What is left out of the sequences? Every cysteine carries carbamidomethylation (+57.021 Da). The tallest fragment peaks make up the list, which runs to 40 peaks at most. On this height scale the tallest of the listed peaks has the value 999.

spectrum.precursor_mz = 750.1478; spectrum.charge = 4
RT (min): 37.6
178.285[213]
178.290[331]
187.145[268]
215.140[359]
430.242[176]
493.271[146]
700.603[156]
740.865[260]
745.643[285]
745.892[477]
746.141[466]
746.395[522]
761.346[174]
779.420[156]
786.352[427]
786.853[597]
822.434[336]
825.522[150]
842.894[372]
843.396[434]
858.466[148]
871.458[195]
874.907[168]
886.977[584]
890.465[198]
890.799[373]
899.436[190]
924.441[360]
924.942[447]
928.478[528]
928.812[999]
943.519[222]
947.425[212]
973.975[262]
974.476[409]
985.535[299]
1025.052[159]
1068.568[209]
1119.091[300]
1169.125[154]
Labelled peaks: {"858.466": "y15 2+", "886.977": "y16 2+ +G", "943.519": "y17 2+ +I", "1025.052": "y18 2+ +Y", "1068.568": "y19 2+ +S", "1119.091": "y20 2+ +T", "746.395": "y20 3+", "779.420": "y21 3+ +V", "822.434": "y22 3+ +E", "871.458": "y23 3+ +F", "890.465": "y24 3+ +G", "928.478": "y25 3+ +N", "215.140": "b2 +LT", "187.145": "a2", "745.643": "precursor-H2O 4+", "745.892": "precursor-NH3 4+", "746.141": "precursor-NH3 4+ iso1", "890.799": "y24 3+ iso1", "928.812": "y25 3+ iso1"}
Possible sequences: {"LTNGFEVTSYIGGEGHNLQE(me)HSVILIR": 0.15, "LTNGFEVTSYIGGE(me)GHNLQEHSVILIR": 0.15}
Same sequence; the site is what is uncertain.

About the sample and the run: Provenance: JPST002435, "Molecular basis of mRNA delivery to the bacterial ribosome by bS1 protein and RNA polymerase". The origin of the sample is Escherichia coli. Sample details: fraction: peptide SEC fraction 6. Digestion protease: trypsin. Instrument: Orbitrap Fusion Lumos, HCD.